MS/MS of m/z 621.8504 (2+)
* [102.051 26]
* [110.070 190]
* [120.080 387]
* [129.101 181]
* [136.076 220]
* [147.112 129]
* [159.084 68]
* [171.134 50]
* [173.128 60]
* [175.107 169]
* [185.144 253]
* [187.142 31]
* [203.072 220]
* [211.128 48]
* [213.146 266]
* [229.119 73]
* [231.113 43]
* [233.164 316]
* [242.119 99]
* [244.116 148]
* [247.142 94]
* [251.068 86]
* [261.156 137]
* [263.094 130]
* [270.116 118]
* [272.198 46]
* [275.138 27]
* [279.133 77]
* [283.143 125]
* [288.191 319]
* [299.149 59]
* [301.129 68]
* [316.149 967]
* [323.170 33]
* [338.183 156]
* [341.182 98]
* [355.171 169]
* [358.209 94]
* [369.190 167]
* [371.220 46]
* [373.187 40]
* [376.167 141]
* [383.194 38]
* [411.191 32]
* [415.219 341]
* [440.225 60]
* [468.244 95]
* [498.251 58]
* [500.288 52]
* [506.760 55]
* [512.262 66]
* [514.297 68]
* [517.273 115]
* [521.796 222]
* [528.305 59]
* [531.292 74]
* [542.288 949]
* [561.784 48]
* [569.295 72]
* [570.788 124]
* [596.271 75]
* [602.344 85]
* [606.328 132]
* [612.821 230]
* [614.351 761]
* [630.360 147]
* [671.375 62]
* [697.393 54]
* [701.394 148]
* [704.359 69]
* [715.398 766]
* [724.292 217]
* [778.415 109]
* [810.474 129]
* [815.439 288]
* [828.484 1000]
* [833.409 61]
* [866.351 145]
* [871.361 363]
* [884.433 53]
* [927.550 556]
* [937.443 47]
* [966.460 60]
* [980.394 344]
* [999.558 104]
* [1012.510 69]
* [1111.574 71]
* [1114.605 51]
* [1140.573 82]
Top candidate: SDIVLTPEQLK (99%)
Mods: none | Chemical formula: C55H95N13O19 | Theoretical neutral mass: 1241.6867 Da | Precursor mass error: -0.4 ppm | Bonds covered: 5 of 10 | Order not shown by the fragments: S1-I3, P7-L10
Assignments: 828.484 [y7]; 316.149 [b3]; 715.398 [y6]; 614.351 [y5]; 927.550 [y8]; 415.219 [b4]; 129.101 [y1-H2O]; 147.112 [y1]; 810.474 [y7-H2O]; 468.244 [PEQL internal]; 528.305 [b5]; 697.393 [y6-H2O]

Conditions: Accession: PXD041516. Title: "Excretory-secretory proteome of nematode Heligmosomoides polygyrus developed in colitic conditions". The sample under study is from Heligmosomoides polygyrus bakeri. Sample conditions: material: excretory-secretory products; time: L4 stage (6 days post infection). Digestion protease: trypsin. Instrument: LTQ Orbitrap Elite.